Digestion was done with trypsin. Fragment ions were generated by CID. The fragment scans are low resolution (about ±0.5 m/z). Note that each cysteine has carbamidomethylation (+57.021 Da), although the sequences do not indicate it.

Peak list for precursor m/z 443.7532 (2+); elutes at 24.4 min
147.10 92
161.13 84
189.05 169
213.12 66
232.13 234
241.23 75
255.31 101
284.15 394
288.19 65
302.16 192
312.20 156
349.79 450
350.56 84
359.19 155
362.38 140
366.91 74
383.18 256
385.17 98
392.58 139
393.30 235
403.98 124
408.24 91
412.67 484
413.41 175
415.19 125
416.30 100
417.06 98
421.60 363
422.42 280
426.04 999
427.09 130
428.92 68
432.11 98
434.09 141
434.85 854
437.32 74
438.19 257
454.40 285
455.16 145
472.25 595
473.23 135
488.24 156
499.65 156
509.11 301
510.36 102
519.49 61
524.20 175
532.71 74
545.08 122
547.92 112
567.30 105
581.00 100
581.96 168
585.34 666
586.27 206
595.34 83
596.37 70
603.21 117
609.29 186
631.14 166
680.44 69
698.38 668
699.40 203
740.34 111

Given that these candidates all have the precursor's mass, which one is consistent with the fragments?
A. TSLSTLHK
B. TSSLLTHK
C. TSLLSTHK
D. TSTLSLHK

C: TSLLSTHK.

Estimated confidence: high
Fragment assignments: [(147.10, "y1"), (161.13, "a2"), (189.05, "b2"), (284.15, "y2"), (302.16, "b3"), (349.79, "y6^2+"), (385.17, "y3"), (393.30, "y7^2+"), (415.19, "b4"), (434.85, "p-H2O^2+"), (472.25, "y4"), (473.23, "y4 iso1"), (567.30, "y5-H2O"), (585.34, "y5"), (586.27, "y5 iso1"), (680.44, "y6-H2O"), (698.38, "y6"), (699.40, "y6 iso1"), (740.34, "b7")]